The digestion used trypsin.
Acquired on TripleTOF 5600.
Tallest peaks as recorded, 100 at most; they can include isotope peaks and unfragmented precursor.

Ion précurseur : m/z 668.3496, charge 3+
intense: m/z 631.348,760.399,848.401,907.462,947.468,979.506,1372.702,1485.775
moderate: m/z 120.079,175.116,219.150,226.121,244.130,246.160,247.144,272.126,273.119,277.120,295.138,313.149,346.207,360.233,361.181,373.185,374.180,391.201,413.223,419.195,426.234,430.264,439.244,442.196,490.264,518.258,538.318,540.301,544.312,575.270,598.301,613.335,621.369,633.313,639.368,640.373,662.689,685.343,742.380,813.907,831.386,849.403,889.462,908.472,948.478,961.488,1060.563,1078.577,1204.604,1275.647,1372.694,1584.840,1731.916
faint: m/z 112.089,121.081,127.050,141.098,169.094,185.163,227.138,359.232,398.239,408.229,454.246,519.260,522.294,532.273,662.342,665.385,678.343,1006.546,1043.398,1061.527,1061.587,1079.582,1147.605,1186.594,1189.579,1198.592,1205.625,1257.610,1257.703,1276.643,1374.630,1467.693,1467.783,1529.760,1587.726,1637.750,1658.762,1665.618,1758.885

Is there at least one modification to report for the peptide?
No, there is none to report.

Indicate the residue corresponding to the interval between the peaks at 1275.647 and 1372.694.
The gap is 97.047, which matches proline (P), residue mass 97.053.

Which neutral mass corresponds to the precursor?
The m/z less the proton mass (1.00728), all multiplied by 3, is 2002.027 Da.

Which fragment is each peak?
y1 +R: 175.116
y3 +TH: 413.223
y5 +AN: 598.301
y6 +S: 685.343
y7 +Y: 848.401
y8 +V: 947.468
y9 +I: 1060.563
y10 +S: 1147.605
y11 +G: 1204.604
y12 +A: 1275.647
y13 +P: 1372.694
y14 +I: 1485.775
y15 +V: 1584.840
y16 +F: 1731.916
b3 +GDV: 272.126
b4 +F: 419.195
b5 +V: 518.258
b6 +I: 631.348
y7-NH3: 831.386
y11-H2O: 1186.594
y12-H2O: 1257.610
y13-NH3++: 678.343
y14-H2O: 1467.783
b6-H2O: 613.335
a3: 244.130
a5: 490.264
prec-H2O+++: 662.342
internal VF-CO: 219.150
internal PAG: 226.121
internal VF: 247.144
internal SAN: 273.119
internal PAGS: 313.149
internal PAGSI: 426.234
immonium F: 120.079
immonium F M+1: 121.081
b5 M+1: 519.260
y7 M+1: 849.403
y8 M+1: 948.478
y12 M+1: 1276.643

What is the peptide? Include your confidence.
GDVFVIPAGSIVYSANTHR (confident)